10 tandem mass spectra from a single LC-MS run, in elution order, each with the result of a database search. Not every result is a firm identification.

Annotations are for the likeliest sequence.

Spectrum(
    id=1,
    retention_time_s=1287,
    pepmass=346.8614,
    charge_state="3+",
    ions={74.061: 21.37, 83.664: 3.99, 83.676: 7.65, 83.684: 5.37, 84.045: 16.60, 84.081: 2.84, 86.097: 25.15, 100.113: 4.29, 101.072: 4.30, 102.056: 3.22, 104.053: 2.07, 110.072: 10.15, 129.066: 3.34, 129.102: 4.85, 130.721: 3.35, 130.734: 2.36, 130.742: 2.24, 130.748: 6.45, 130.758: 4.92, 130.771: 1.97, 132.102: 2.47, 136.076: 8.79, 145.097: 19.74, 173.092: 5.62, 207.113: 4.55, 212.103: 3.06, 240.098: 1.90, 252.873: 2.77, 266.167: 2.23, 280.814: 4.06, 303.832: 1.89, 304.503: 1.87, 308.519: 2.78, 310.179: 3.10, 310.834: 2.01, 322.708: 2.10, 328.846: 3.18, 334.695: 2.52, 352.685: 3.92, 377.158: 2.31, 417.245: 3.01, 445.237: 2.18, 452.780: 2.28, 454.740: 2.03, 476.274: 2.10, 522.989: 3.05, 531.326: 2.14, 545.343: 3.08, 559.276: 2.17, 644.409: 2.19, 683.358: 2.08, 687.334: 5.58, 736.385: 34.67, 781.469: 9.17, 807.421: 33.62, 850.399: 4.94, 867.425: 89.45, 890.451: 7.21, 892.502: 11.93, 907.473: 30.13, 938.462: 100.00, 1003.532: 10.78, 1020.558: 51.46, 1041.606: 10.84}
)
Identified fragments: 132.102: y1 +L, 417.245: y3 +RE, 545.343: y4 +K, 644.409: y5 +V, 322.708: y5(2+), 781.469: y6 +H, 907.473: b7, 892.502: y7-NH3, 240.098: b2-H2O, 377.158: b3-H2O, 890.451: b7-NH3, 445.237: b7-H2O(2+), 102.056: a1, 84.045: immonium E-H2O, 84.081: immonium K-NH3, 86.097: immonium L/I, 101.072: immonium Q, 110.072: immonium H
Best match: EQHVKREL 0.95
Monoisotopic mass: 1037.5618 Da | Precursor error: +0.6 ppm | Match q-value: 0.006 | From protein: Golgin subfamily A member 2 (GOLGA2, Q08379) | Protein's organism: Homo sapiens | Order not shown by the fragments: E1-Q2, R6-E7

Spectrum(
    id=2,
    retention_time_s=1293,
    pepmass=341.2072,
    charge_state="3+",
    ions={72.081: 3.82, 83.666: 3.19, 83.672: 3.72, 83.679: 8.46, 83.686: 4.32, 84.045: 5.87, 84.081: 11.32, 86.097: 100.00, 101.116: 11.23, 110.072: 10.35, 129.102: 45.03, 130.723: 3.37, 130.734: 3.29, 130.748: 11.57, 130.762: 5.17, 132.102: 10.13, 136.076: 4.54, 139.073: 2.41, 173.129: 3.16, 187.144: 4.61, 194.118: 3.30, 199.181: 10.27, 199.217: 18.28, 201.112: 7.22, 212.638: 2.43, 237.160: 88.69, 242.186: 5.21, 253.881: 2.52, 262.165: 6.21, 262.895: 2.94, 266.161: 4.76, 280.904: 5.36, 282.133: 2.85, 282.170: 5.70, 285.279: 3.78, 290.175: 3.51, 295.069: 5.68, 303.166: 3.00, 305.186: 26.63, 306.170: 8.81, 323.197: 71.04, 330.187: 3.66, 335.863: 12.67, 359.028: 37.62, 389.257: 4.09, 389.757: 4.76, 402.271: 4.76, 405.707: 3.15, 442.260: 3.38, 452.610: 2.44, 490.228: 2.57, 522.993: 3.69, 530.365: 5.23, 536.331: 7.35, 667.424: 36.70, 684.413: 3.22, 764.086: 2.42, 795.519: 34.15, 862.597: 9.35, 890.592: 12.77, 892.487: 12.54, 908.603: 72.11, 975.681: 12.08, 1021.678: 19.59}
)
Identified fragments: no assignments
Best match: not identified

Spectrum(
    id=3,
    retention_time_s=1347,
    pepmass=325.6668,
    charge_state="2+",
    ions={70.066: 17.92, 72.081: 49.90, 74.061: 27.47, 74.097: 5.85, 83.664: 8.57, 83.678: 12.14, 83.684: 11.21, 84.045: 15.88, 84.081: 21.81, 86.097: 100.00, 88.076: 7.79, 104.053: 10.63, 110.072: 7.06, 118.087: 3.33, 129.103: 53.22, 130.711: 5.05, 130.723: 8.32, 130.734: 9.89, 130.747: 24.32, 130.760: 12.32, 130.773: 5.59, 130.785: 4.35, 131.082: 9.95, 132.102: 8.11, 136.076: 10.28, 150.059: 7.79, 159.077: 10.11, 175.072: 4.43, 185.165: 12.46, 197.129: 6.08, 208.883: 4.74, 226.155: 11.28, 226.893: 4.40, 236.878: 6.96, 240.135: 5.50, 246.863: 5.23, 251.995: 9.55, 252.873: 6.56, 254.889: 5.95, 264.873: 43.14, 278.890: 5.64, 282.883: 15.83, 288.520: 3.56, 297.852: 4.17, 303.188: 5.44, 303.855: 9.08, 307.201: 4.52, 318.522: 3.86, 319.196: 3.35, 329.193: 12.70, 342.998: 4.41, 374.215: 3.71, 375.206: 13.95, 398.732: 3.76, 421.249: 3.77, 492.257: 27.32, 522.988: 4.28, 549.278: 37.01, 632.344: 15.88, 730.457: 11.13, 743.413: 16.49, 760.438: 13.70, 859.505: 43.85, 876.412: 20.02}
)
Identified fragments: no assignments
Best match: unknown

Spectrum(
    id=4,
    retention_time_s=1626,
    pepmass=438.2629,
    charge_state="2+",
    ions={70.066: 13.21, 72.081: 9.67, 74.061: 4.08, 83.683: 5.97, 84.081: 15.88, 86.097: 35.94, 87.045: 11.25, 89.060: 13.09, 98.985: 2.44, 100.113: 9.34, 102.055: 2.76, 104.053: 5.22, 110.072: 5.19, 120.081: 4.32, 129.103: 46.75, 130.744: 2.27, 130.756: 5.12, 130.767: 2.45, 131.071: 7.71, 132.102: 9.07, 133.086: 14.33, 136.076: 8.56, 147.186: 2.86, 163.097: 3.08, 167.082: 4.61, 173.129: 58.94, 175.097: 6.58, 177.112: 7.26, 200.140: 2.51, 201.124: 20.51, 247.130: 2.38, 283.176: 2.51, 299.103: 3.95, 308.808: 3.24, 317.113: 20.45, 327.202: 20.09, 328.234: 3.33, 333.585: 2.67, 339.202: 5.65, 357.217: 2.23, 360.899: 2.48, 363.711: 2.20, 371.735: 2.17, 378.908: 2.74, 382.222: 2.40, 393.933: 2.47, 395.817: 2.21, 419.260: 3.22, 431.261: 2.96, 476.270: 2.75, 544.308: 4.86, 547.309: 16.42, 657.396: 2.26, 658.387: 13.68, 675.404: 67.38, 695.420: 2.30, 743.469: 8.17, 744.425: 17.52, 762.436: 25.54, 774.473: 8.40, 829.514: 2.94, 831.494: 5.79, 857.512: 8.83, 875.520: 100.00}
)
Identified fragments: 132.102: y1 +L, 247.130: y2 +D, 476.270: y4 +KT, 547.309: y5 +A, 675.404: y6 +K, 774.473: y7 +V, 201.124: b2 +TV, 744.425: b7, 657.396: y6-H2O, 363.711: b7-H2O(2+), 74.061: a1, 173.129: a2, 875.520: precursor, 328.234: int(KAK), 72.081: immonium V, 84.081: immonium K-NH3, 86.097: immonium L/I
Best match: TVKAKTDL 0.98
Monoisotopic mass: 874.5124 Da | Precursor error: -1.3 ppm | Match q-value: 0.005 | From protein: cAMP-dependent protein kinase type I-beta regulatory subunit (PRKAR1B, P31321) | Protein's organism: Homo sapiens | Order not shown by the fragments: K5-T6

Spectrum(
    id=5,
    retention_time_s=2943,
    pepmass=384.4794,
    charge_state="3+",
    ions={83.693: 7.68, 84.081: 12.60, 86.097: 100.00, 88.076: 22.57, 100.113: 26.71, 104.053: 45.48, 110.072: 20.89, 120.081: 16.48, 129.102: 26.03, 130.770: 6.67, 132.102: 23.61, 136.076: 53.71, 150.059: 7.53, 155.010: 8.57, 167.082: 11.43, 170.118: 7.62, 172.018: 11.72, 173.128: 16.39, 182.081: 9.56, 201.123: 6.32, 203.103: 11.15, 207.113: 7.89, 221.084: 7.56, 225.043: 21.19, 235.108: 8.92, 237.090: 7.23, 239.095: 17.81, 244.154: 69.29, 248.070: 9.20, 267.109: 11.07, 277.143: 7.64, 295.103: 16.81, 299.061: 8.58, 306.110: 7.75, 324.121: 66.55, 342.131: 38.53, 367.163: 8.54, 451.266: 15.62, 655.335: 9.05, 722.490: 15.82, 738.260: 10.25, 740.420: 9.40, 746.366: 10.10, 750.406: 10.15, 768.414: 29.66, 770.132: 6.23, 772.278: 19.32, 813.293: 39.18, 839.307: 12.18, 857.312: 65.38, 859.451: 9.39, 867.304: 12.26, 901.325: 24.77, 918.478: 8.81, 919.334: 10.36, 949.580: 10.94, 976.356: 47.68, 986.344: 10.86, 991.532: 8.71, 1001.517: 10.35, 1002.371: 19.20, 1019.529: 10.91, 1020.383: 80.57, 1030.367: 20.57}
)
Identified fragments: no assignments
Best match: unassigned

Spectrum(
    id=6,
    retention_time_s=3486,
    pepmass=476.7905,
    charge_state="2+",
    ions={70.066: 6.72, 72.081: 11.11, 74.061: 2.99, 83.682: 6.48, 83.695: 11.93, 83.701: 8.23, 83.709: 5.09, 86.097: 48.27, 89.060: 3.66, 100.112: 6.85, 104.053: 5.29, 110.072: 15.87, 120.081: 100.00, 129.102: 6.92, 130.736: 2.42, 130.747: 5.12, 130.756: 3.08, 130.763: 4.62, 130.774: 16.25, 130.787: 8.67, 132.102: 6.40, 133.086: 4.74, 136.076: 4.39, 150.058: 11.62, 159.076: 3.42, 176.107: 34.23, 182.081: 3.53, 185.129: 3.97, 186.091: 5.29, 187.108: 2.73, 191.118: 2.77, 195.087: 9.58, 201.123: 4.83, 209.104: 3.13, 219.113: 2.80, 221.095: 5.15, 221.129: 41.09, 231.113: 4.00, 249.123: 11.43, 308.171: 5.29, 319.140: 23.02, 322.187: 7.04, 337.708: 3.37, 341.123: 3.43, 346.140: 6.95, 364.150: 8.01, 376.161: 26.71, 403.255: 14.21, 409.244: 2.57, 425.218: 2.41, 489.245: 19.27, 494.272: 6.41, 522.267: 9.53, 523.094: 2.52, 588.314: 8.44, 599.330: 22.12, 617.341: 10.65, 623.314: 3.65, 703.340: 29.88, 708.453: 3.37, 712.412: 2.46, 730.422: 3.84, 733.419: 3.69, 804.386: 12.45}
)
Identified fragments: no assignments
Best match: no reliable match
A peptide near this m/z would explain some peaks: FTDVIGHY, 2+, precursor 476.23. Ions: 182.081: y1, 249.123: b2, 319.140: y2, 364.150: b3, 376.161: y3, 489.245: y4, 588.314: y5, 703.340: y6, 804.386: y7

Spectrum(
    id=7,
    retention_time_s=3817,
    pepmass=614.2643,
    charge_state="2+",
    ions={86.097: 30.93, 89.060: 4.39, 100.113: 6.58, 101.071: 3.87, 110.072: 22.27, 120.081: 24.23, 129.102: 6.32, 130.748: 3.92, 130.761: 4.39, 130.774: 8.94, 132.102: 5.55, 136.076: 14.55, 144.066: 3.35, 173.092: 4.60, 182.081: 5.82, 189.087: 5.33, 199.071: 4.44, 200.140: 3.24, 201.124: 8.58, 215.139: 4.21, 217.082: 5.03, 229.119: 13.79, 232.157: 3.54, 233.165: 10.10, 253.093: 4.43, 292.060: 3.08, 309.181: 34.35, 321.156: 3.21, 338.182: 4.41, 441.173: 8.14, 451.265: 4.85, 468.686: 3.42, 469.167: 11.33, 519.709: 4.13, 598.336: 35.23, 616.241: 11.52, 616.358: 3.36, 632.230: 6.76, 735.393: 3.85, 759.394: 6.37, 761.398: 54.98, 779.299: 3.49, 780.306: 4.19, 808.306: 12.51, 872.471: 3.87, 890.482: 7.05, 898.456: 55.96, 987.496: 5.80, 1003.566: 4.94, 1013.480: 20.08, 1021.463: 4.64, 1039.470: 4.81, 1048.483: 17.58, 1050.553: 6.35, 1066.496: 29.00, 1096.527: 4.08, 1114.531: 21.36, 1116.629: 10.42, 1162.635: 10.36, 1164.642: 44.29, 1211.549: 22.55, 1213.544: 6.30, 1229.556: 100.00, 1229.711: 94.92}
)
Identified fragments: no assignments
Best match: no confident match

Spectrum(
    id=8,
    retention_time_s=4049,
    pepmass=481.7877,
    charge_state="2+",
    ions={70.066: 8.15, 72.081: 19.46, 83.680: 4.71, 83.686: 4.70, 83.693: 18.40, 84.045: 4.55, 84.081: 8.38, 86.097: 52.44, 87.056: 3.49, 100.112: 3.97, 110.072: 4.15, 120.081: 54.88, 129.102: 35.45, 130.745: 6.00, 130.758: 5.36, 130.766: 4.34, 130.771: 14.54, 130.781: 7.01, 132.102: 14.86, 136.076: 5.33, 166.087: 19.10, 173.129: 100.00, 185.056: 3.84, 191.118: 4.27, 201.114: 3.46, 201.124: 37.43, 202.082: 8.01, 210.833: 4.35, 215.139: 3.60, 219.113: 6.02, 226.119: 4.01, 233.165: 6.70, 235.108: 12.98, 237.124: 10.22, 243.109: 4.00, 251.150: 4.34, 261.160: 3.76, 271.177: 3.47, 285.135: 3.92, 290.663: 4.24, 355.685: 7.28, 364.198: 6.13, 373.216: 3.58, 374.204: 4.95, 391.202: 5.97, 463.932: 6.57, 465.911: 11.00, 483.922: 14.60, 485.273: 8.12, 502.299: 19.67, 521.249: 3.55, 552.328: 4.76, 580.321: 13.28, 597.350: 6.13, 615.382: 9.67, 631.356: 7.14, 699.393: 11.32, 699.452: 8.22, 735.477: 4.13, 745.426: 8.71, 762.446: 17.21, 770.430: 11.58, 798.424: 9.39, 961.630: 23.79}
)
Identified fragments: 132.102: y1 +L, 374.204: y3 +NQ, 502.299: y4 +K, 615.382: y5 +L, 762.446: y6 +F, 201.124: b2 +SL, 485.273: y4-NH3, 745.426: y6-NH3, 373.216: y6-NH3(2+), 173.129: a2, 233.165: int(LF-CO), 243.109: int(NQ), 261.160: int(LF), 84.045: immonium Q-NH3, 84.081: immonium K-NH3, 86.097: immonium L/I, 87.056: immonium N, 120.081: immonium F
Best match: SLFLKNQL 0.95
Monoisotopic mass: 961.5597 Da | Precursor error: +1.2 ppm | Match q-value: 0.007 | From protein: Phospholipid-transporting ATPase ABCA1 (ABCA1, O95477) | Protein's organism: Homo sapiens | Order not shown by the fragments: S1-L2, N6-Q7

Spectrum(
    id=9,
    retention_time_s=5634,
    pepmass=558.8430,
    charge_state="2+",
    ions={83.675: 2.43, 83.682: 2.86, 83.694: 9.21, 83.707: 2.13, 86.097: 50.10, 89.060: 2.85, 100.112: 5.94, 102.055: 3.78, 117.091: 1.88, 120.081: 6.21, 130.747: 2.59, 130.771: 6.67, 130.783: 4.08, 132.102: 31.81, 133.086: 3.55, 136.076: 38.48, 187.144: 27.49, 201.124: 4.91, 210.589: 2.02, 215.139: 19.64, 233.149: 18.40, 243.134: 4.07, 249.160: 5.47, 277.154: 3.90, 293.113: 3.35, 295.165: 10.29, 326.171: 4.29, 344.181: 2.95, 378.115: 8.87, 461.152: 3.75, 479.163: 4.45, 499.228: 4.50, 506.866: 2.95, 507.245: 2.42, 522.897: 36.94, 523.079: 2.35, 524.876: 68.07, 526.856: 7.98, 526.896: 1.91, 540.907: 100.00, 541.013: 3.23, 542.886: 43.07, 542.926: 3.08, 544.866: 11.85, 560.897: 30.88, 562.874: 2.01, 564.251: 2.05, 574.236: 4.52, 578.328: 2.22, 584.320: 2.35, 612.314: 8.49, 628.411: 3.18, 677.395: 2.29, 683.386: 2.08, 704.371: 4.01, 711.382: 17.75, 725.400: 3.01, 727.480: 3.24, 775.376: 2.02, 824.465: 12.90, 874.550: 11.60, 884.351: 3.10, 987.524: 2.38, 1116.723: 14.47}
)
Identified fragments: no assignments
Best match: no reliable match

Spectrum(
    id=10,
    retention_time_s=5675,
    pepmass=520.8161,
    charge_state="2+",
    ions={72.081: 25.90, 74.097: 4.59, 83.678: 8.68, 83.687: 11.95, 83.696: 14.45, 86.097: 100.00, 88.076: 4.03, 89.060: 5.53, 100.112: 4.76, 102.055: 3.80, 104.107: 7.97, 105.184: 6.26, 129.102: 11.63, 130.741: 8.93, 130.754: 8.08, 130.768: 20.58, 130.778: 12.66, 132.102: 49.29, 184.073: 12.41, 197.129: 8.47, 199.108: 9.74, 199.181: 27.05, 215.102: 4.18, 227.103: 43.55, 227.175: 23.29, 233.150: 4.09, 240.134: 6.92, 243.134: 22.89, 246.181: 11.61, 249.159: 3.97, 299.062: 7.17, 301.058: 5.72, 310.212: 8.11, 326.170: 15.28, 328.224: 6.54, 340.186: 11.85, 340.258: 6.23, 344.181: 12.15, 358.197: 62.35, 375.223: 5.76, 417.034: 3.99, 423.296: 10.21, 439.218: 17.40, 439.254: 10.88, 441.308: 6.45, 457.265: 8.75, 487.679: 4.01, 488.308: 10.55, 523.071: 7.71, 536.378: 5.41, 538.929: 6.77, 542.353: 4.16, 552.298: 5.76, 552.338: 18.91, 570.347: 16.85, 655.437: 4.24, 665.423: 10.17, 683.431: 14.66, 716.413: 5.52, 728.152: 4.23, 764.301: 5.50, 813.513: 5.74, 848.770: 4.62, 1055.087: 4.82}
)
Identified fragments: 132.102: y1 +L, 358.197: y3 +PE, 328.224: b3 +TIL, 457.265: b4 +E, 570.347: b5 +I, 683.431: b6 +L, 243.134: y2-H2O, 340.186: y3-H2O, 197.129: b2-H2O, 310.212: b3-H2O, 439.254: b4-H2O, 552.338: b5-H2O, 665.423: b6-H2O, 542.353: a5, 655.437: a6, 199.108: int(PE-CO), 199.181: int(IL-CO), 227.103: int(PE), 227.175: int(IL), 86.097: immonium L/I, 102.055: immonium E
Best match: TILEILPEL 0.95
Monoisotopic mass: 1039.6165 Da | Precursor error: +1.1 ppm | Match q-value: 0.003 | From protein: Versican core protein (VCAN, P13611) | Protein's organism: Homo sapiens | Order not shown by the fragments: T1-L3, P7-E8

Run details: This one is from Homo sapiens. Sample conditions: material: lung tumor tissue; clinical group: non-small cell lung carcinoma; extract: MHC class I immunoprecipitation (W6/32), eluted peptides. Prep note: protease digestion skipped. Measured on orbitrap.